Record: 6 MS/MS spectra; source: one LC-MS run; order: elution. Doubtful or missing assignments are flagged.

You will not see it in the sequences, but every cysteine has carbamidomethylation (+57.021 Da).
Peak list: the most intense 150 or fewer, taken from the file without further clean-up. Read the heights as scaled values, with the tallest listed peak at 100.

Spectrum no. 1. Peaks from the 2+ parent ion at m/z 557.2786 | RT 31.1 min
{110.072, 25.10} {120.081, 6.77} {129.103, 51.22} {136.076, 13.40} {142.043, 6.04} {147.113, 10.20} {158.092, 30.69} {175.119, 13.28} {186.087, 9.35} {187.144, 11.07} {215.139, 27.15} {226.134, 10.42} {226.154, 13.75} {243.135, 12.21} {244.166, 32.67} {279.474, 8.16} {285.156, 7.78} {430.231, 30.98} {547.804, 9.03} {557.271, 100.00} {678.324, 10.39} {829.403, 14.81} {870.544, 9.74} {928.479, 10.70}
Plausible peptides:
1) NAVDVNAPGEK: 0.80
Peak identities: {"129.10": "y1-18", "147.11": "y1", "158.09": "a2", "186.09": "b2", "285.16": "b3", "430.23": "y4", "829.40": "y8", "928.48": "y9"}

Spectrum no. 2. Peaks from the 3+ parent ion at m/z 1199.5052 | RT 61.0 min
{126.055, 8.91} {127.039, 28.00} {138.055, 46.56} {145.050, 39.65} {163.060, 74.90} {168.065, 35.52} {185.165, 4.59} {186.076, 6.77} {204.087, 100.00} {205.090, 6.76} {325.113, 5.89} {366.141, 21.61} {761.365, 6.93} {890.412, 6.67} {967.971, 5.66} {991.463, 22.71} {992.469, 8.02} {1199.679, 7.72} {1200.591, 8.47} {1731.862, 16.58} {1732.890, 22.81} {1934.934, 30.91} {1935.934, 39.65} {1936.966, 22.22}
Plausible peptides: no confident match

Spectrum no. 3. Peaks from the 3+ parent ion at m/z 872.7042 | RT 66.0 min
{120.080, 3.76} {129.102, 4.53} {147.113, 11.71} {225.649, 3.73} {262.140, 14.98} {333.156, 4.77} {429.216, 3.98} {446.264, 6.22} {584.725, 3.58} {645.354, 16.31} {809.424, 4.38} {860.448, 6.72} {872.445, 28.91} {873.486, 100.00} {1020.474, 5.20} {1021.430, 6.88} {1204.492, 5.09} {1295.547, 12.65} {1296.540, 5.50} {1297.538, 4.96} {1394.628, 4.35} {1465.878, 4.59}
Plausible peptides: no reliable match

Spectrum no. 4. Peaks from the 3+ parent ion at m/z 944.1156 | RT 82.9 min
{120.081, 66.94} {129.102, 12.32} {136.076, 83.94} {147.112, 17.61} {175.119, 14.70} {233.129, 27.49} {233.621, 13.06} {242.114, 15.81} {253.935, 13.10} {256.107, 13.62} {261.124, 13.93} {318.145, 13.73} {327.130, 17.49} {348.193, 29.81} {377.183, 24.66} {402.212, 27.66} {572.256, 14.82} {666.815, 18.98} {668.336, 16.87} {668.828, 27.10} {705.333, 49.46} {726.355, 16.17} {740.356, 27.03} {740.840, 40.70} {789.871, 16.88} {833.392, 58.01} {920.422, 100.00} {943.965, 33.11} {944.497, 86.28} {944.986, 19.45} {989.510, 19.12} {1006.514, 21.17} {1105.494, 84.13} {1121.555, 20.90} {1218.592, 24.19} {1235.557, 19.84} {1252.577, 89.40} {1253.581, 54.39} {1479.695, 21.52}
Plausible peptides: no confident match

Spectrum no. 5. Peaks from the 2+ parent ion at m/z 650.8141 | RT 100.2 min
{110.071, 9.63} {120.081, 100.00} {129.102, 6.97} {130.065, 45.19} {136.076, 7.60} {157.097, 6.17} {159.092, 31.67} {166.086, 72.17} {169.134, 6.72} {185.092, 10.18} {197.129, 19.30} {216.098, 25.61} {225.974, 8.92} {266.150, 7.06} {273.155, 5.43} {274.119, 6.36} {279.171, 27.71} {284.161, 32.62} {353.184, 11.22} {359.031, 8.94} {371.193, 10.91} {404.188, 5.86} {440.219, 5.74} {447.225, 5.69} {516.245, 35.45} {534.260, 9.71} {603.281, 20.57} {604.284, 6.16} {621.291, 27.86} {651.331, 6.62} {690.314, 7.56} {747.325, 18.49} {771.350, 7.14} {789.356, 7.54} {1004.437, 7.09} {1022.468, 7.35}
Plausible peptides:
1) SITEFEDSLLF: 0.35
Peak identities: {"120.08": "imm(F)", "166.09": "y1", "279.17": "y2", "284.16": "b3-18", "1022.47": "b9"}

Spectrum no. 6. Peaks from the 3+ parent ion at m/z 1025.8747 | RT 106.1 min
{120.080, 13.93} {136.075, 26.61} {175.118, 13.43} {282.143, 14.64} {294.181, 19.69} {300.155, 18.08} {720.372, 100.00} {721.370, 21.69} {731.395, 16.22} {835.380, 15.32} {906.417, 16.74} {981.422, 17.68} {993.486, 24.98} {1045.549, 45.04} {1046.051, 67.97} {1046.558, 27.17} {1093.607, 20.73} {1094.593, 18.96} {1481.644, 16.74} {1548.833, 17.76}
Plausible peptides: none found

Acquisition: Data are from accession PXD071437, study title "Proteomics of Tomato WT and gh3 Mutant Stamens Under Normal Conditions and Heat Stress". The sample originates from Solanum lycopersicum. The sample: strain: Micro-Tom; material: stamens from 10 mm floral buds. Protease for the digest: trypsin. The instrument used was Q Exactive.